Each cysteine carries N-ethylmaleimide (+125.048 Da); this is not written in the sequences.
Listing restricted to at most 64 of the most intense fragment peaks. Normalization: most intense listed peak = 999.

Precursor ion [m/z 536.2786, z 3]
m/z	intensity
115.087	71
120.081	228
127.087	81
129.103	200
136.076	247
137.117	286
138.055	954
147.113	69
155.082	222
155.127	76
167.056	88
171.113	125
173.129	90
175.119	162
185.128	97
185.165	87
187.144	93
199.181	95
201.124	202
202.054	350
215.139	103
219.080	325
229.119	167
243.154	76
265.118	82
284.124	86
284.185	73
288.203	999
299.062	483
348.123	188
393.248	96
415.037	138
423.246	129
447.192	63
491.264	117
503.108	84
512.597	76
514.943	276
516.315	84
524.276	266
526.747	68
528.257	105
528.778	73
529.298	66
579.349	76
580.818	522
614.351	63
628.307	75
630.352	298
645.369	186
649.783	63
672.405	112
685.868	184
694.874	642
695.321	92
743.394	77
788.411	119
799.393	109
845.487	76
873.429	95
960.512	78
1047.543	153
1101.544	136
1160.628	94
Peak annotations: y(1) = 175.119 | y(2) = 288.203 | y(5) = 645.369 | y(7) = 845.487 | y(7)(2+) = 423.246 | y(8) = 960.512 | y(9) = 1047.543 | y(9)(2+) = 524.276 | y(10) = 1160.628 | y(10)(2+) = 580.818 | y(11)(2+) = 630.352 | y(12)(2+) = 694.874 | y(13)(3+) = 512.597 | b(2) = 219.080 | b(3) = 348.123 | b(4) = 447.192 | y(12)-H2O(2+) = 685.868 | b(2)-CH4SO = 155.082 | b(3)-CH4SO = 284.124 | precursor-CH4SO(3+) = 514.943
Leading candidate: AM(+15.99)EVLSDTVNKDLR
Match confidence: confident
Other possibilities: none
Modifications: oxidation on M2
Calculated monoisotopic mass: 1605.8032 Da
Matched intensity: 44%
Bond coverage: 10 of 13

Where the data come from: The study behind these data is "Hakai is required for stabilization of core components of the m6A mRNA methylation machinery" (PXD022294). Organism: Drosophila melanogaster. Sample conditions: strain: S2R+; material: cells; silac mix: Hakai knockdown (heavy) vs lacZ control knockdown (light), forward. Digestion enzyme: trypsin. For these measurements the instrument was Q Exactive Plus and fragmentation was done by HCD.